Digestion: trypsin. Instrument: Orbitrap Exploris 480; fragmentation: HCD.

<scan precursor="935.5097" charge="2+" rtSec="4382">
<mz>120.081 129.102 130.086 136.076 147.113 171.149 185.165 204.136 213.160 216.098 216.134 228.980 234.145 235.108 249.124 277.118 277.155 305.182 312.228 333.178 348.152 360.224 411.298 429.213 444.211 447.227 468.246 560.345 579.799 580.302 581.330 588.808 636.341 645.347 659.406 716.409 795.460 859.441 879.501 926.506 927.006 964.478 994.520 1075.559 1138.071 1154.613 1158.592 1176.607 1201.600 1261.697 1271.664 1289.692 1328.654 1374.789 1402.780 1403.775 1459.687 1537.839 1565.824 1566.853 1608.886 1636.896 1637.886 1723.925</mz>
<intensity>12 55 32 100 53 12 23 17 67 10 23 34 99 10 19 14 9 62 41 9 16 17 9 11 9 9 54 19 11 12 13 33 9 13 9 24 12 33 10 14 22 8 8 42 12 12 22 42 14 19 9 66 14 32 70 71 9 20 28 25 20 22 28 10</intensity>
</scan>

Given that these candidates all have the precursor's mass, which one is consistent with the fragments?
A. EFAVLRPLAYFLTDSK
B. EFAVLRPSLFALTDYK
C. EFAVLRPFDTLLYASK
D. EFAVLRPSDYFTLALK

C, peptide EFAVLRPFDTLLYASK. Count of matched b and y ions: 9 for A, 7 for B, 19 for C and 7 for D.

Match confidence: secure
What each peak is: {"147.113": "y1 +K", "234.145": "y2 +S", "305.182": "y3 +A", "468.246": "y4 +Y", "581.330": "y5 +L", "795.460": "y7 +TL", "1154.613": "y10 +PFD", "277.118": "b2 +EF", "348.152": "b3 +A", "447.227": "b4 +V", "716.409": "b6 +LR", "1075.559": "b9 +PFD", "1176.607": "b10 +T", "588.808": "b10²⁺", "1289.692": "b11 +L", "645.347": "b11²⁺", "1402.780": "b12 +L", "1565.824": "b13 +Y", "1723.925": "b15 +AS", "129.102": "y1-H2O", "130.086": "y1-NH3", "216.134": "y2-H2O", "429.213": "b4-H2O", "1158.592": "b10-H2O", "579.799": "b10-H2O²⁺", "636.341": "b11-H2O²⁺", "249.124": "a2", "1261.697": "a11", "1374.789": "a12", "1537.839": "a13", "926.506": "prec-H2O²⁺", "927.006": "prec-NH3²⁺", "235.108": "internal-YA", "277.155": "internal-LY", "120.081": "immonium F", "136.076": "immonium Y", "580.302": "b10-H2O²⁺+i", "1403.775": "b12+i"}
Looks chimeric with: VLVVMGNYDGYVSIGVGK, charge 2, m/z 935.49; its peaks: y2 204.136, b2 213.160, b3 312.228, y4 360.224, b4 411.298, y6 560.345, y7 659.406, y9 879.501, y10 994.520, y13 1328.654, y14 1459.687